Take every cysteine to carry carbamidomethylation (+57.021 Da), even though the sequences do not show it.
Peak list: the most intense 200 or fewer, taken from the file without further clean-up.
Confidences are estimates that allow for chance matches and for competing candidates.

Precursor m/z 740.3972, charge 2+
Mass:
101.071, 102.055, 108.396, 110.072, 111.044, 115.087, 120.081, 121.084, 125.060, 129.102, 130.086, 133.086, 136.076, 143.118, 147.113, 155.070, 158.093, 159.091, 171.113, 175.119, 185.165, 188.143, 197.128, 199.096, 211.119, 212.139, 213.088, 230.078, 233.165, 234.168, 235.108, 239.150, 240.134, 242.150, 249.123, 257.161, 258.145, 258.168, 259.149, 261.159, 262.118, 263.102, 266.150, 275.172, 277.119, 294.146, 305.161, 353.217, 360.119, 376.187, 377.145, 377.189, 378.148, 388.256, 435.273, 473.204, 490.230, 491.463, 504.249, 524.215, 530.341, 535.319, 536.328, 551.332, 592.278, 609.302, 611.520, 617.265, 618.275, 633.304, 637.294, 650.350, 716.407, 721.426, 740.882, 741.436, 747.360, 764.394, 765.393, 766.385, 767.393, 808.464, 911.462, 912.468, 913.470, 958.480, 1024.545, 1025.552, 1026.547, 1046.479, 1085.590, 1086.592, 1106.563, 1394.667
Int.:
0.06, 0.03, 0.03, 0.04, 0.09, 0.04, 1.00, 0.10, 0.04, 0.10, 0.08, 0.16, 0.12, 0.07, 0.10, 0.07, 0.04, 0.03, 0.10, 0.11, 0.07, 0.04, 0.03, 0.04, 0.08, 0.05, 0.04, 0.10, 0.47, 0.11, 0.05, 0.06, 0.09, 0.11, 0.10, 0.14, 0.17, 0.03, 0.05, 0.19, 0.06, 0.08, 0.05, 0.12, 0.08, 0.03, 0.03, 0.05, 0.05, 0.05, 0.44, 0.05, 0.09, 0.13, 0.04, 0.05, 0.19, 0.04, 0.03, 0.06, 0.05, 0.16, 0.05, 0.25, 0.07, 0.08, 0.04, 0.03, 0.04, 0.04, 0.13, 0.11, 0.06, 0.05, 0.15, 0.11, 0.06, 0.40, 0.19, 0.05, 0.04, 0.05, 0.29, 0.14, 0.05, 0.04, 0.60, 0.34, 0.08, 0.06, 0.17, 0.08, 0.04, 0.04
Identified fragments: 101.071 [Q immonium] | 120.081 [F immonium] | 121.084 [F immonium isotope] | 129.102 [y1-H2O] | 130.086 [y1-NH3] | 147.113 [y1] | 257.161 [y2-H2O] | 258.145 [y2-NH3] | 259.149 [y2-NH3 isotope] | 275.172 [y2] | 377.145 [internal-NFD] | 378.148 [internal-NFD isotope] | 490.230 [internal-DFQV] | 504.249 [y8-H2O++] | 524.215 [internal-NFDF] | 551.332 [b5-H2O] | 716.407 [b6] | 747.360 [y6-NH3] | 764.394 [y6] | 765.393 [y6 isotope] | 911.462 [y7] | 912.468 [y7 isotope] | 913.470 [y7 2nd isotope] | 1106.563 [b9]
Match: KVLNNFDFQVQK
Est. probability: 90%
Molecular formula: C68H106N18O19
Mass error: -5.6 ppm
Bonds covered: 5 of 11
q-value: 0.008

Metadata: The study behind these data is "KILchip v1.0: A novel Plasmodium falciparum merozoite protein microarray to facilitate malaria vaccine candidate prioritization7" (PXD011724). The proteins underwent trypsin digestion. Measurements were performed with Q Exactive as the instrument.